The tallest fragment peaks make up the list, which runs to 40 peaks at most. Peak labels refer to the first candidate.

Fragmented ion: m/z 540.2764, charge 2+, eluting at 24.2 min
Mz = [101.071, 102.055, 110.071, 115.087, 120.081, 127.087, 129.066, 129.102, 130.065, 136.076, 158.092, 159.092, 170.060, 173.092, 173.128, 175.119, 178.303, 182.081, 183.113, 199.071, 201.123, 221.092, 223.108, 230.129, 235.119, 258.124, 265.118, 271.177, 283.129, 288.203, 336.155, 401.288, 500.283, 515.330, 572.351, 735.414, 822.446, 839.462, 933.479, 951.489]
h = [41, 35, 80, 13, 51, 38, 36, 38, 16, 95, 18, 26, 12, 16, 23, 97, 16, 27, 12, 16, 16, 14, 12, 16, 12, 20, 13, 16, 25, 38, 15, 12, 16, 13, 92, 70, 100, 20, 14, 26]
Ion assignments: 822.446 (y7), 175.119 (y1), 136.076 (immonium Y), 572.351 (y5), 735.414 (y6), 101.071 (a2), 288.203 (y2), 129.066 (b2), 102.055 (immonium E), 951.489 (y8), 158.092 (y1-NH3), 271.177 (y2-NH3), 933.479 (y8-H2O), 221.092 (int. YG), 515.330 (y4), 401.288 (y3)
Proposed peptide: GAESYGNILR
Confidence: 99%
Mods: none | Chemical formula: C46H74N14O16 | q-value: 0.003 | Taxon: Scylla paramamosain | Observed mass: 1078.538 Da | Order not shown by the fragments: G1-A2

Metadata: Sample origin: Scylla paramamosain. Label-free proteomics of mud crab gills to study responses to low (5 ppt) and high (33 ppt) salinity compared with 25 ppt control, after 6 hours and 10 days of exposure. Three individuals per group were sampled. Proteins were subjected to digestion with trypsin. Spectra were recorded on Orbitrap Fusion Lumos using HCD fragmentation.